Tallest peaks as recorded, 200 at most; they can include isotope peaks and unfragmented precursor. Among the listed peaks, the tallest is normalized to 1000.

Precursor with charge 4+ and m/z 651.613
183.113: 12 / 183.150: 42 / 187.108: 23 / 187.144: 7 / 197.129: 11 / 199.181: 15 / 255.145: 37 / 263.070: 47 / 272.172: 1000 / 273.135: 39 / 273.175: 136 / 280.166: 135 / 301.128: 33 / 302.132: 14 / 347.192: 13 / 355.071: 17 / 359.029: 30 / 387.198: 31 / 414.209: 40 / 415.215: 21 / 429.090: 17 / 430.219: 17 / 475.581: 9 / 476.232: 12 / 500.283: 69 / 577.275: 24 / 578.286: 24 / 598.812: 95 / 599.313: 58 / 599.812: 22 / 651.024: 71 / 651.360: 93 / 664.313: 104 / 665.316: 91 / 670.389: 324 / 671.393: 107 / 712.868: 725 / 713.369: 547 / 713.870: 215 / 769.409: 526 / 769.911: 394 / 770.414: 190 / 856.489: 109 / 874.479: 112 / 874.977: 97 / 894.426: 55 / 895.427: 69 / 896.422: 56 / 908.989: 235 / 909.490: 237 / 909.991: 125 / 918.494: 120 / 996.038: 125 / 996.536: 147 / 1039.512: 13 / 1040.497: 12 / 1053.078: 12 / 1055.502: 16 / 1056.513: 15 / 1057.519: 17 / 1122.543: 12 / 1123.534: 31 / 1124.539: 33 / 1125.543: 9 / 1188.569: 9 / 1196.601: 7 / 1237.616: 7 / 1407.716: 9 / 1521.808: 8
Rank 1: WSRPGDRILDIDIPLSVGILDPR
Certainty: 0.90
Bond coverage: 10 of 22; Source protein: Transcription factor CP2-like protein 1 (Tfcp2l1, Q3UNW5); Location: 122-144; Neutral mass: 2602.423 Da; Residues whose order the peaks leave open: W1-R3, P4-D10, I11-D12, P14-L15, S16-V17, P22-R23
Peaks accounted for:
272.172,y2
712.868,b12^2
713.369,b12^2 iso1
769.409,b13^2
769.911,b13^2 iso1
670.389,y6
909.490,b16-18^2 iso1
908.989,b16-18^2
713.870,b12^2 iso2
770.414,b13^2 iso2
996.536,b18^2 iso1
273.175,y2 iso1
996.038,b18^2
909.991,b16-18^2 iso2
874.479,b15^2
856.489,y8
671.393,y6 iso1
874.977,b15^2 iso1
598.812,b10^2
500.283,y4
599.313,b10^2 iso1
255.145,y2-17
387.198,y3
187.108,int(SV)
599.812,b10^2 iso2
430.219,b3
475.581,b12^3
Probably co-isolated: NWLGNEIEVMVSTEEAK/3 at m/z 650.32, with b2 301.128, y3 347.192, y4 476.232, y6 664.313, y8 894.426, y10 1122.543

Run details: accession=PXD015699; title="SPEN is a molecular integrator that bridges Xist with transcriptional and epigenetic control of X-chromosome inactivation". The origin of the sample is Mus musculus. The sample was digested using trypsin. Setup: Q Exactive HF-X, HCD.